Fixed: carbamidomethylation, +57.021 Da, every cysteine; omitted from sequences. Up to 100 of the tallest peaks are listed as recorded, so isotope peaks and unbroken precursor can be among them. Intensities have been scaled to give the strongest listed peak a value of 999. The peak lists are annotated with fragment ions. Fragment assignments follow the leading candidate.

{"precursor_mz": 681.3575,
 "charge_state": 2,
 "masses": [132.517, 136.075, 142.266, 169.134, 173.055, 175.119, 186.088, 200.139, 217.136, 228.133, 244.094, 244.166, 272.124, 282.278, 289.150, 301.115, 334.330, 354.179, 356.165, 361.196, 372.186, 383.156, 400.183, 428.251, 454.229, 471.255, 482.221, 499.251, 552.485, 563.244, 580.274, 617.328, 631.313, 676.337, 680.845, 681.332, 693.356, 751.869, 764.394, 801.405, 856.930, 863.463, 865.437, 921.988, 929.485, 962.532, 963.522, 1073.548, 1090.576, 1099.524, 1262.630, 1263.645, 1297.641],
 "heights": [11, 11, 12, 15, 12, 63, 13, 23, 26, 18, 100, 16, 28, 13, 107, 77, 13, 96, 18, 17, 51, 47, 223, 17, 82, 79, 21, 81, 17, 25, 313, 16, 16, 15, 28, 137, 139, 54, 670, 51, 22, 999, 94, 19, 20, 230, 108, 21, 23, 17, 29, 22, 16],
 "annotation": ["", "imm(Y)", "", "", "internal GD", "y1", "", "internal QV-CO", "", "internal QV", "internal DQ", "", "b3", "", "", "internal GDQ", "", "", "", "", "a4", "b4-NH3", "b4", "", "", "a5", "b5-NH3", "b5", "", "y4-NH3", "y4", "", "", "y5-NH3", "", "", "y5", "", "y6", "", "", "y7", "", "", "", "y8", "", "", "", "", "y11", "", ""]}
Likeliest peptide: VGDQVVALP(ox)EYR, probability 0.50; another sequence or form, probability 0.50
Observed mass: 1360.700 Da

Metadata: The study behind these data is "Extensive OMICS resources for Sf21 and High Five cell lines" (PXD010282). Organisms in this study: Spodoptera frugiperda and Trichoplusia ni. Conditions of this sample: strain: High Five; material: cells; extract: tryptic peptides, high pH reversed-phase prefractionated; method: MaxQuant Andromeda peak list, HCD FTMS. Protein cleavage by trypsin. The peak lists were processed by MaxQuant, which moves fragments of known charge to their 1+ m/z.